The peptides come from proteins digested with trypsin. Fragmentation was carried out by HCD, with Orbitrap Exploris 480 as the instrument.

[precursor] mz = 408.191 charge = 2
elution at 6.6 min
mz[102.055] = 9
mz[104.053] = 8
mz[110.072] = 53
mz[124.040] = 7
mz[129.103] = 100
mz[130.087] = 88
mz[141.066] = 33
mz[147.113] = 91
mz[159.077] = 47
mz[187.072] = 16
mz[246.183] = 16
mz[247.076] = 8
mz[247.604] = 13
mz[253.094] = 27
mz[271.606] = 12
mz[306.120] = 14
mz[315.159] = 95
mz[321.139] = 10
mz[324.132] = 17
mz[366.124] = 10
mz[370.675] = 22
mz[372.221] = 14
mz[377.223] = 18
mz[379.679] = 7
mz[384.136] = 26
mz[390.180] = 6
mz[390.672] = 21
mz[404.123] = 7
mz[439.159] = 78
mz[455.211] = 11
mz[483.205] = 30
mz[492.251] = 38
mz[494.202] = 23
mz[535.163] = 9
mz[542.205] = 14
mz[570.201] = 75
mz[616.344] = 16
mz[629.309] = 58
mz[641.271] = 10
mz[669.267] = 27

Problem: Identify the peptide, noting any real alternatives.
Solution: GEHDMVK
Certainty: almost certain, 99%

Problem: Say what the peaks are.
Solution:
147.113  y1
246.183  y2
377.223  y3
492.251  y4
629.309  y5
315.159  y5²⁺
379.679  y6²⁺
187.072  b2
324.132  b3
439.159  b4
570.201  b5
669.267  b6
129.103  y1-H2O
130.087  y1-NH3
370.675  y6-H2O²⁺
306.120  b3-H2O
159.077  a2
542.205  a5
641.271  a6
247.076  internal-DM
253.094  internal-HD
384.136  internal-HDM
483.205  internal-HDMV
102.055  Imm-E
104.053  Imm-M
110.072  Imm-H

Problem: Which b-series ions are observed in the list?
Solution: b2, b3, b4, b5 and b6.

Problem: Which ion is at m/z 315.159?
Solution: m/z: 315.159 | Ion: y5²⁺ | Description: the last 5 residues (HDMVK), charge 2+